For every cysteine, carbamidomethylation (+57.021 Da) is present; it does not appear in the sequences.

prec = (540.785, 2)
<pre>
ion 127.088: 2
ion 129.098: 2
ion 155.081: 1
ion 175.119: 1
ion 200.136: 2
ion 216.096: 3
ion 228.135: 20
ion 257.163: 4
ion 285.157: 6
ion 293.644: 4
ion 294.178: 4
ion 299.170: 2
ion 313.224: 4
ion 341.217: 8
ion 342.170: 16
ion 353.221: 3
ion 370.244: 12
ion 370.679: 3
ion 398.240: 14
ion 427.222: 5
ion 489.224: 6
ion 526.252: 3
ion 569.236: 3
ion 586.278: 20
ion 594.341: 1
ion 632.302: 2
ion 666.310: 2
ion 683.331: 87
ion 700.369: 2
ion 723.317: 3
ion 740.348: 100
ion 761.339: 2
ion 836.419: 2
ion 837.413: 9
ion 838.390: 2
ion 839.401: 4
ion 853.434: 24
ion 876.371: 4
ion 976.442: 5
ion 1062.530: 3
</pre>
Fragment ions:
* 127.088 = internal-GP-CO
* 155.081 = internal-GP
* 175.119 = y1
* 200.136 = a3
* 228.135 = b3
* 293.644 = y5++
* 313.224 = a4
* 341.217 = b4
* 342.170 = y6++
* 370.244 = a5
* 370.679 = y7++
* 398.240 = b5
* 427.222 = y8++
* 489.224 = y4
* 586.278 = y5
* 666.310 = y6-NH3
* 683.331 = y6
* 740.348 = y7
* 853.434 = y8
Likeliest peptide: AGVLGPPPCGR [99%]
Elemental formula: C46H77N15O13S; Calculated mass: 1079.5546 Da; Share of listed intensity explained: 83%; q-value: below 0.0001; Observed mass: 1079.555 Da

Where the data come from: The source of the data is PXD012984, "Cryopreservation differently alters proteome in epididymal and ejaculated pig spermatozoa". Taxon: Sus scrofa domesticus. Experimental condition: material: spermatozoa. The digestion used trypsin. Data were collected on TripleTOF 5600.